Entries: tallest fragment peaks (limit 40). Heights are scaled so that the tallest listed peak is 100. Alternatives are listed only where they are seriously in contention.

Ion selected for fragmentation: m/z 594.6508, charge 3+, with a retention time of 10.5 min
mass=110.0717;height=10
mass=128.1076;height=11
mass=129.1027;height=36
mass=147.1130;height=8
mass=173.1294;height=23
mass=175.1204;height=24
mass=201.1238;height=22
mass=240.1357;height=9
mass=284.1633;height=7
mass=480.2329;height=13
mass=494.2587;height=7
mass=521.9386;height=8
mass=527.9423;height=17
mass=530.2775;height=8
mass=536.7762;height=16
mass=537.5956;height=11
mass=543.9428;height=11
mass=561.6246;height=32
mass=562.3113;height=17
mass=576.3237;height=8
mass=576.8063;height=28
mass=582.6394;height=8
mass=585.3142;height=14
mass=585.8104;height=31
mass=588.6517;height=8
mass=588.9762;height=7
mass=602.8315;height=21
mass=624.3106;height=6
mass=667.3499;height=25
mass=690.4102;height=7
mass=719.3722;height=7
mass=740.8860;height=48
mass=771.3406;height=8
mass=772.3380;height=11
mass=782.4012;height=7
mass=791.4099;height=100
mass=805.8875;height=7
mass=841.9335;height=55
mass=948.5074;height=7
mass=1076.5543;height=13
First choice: VTTFEKQEEKMQKR
Estimated probability: 99%
Modified residues: none; Chemical formula: C76H128N22O25S; Theoretical neutral mass: 1780.9142 Da; Matched intensity: 60%; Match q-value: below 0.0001; Neutral mass: 1780.931 Da; Stretches of unproven order: Q7-E9, M11-K13
Peak annotations:
mass=110.0717;height=10 (?)
mass=128.1076;height=11 (?)
mass=129.1027;height=36 (?)
mass=147.1130;height=8 (?)
mass=173.1294;height=23 (a2)
mass=175.1204;height=24 (y1)
mass=201.1238;height=22 (b2)
mass=240.1357;height=9 (?)
mass=284.1633;height=7 (b3-H2O)
mass=480.2329;height=13 (?)
mass=494.2587;height=7 (y11^3+)
mass=521.9386;height=8 (?)
mass=527.9423;height=17 (y12^3+)
mass=530.2775;height=8 (?)
mass=536.7762;height=16 (?)
mass=537.5956;height=11 (?)
mass=543.9428;height=11 (?)
mass=561.6246;height=32 (y13^3+)
mass=562.3113;height=17 (y4)
mass=576.3237;height=8 (?)
mass=576.8063;height=28 (?)
mass=582.6394;height=8 (?)
mass=585.3142;height=14 (?)
mass=585.8104;height=31 (?)
mass=588.6517;height=8 (?)
mass=588.9762;height=7 (p-NH3^3+)
mass=602.8315;height=21 (y9^2+)
mass=624.3106;height=6 (?)
mass=667.3499;height=25 (y10^2+)
mass=690.4102;height=7 (y5)
mass=719.3722;height=7 (?)
mass=740.8860;height=48 (y11^2+)
mass=771.3406;height=8 (?)
mass=772.3380;height=11 (?)
mass=782.4012;height=7 (y12-H2O^2+)
mass=791.4099;height=100 (y12^2+)
mass=805.8875;height=7 (?)
mass=841.9335;height=55 (y13^2+)
mass=948.5074;height=7 (?)
mass=1076.5543;height=13 (y8)

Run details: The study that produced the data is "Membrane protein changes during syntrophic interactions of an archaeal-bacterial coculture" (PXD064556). The study's record names Nitratidesulfovibrio vulgaris str. Hildenborough and Methanococcus maripaludis S2. The sample: material: whole cells; medium: CCMA medium, anaerobic, 37 °C; time: stationary phase. Enzyme: trypsin. Instrument: Orbitrap Exploris 480, HCD.